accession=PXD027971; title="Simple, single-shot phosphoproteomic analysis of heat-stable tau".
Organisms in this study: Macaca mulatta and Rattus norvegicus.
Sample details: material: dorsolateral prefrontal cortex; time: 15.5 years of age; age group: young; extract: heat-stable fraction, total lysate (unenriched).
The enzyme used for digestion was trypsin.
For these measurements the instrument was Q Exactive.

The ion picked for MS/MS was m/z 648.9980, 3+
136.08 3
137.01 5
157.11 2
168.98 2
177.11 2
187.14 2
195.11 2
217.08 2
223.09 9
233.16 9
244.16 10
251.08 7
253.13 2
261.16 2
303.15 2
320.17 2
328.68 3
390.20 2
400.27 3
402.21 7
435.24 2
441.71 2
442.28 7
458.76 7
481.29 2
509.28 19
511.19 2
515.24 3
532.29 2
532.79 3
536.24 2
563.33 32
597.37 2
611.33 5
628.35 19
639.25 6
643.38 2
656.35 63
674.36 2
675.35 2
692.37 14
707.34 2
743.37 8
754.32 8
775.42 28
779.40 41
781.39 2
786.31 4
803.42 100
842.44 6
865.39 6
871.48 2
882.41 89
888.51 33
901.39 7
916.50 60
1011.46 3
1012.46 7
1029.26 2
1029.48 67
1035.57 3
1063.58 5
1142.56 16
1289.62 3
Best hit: RPPSAFFLFCSEYRPK
Posterior probability: 99%
Chemical formula: C92H133N23O22S
Theoretical neutral mass: 1943.9716 Da
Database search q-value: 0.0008
Explained peaks:
y2	244.16
y3	400.27
y4	563.33
y5	692.37
y6	779.40
y6^2	390.20
y7	882.41
y7^2	441.71
y8	1029.48
y8^2	515.24
y9	1142.56
y10	1289.62
b5	509.28
b6	656.35
b6^2	328.68
b7	803.42
b7^2	402.21
b8	916.50
b8^2	458.76
b9	1063.58
b9^2	532.29
y5-18	674.36
y5-17	675.35
y7-17	865.39
y8-18	1011.46
y8-17	1012.46
a5	481.29
a6	628.35
a7	775.42
a8	888.51
a9	1035.57
internal PP	195.11
internal SE	217.08
internal FC-28	223.09
internal FL-28	233.16
internal FC	251.08
internal FL	261.16
internal YR	320.17
internal SEYR	536.24
imm Y	136.08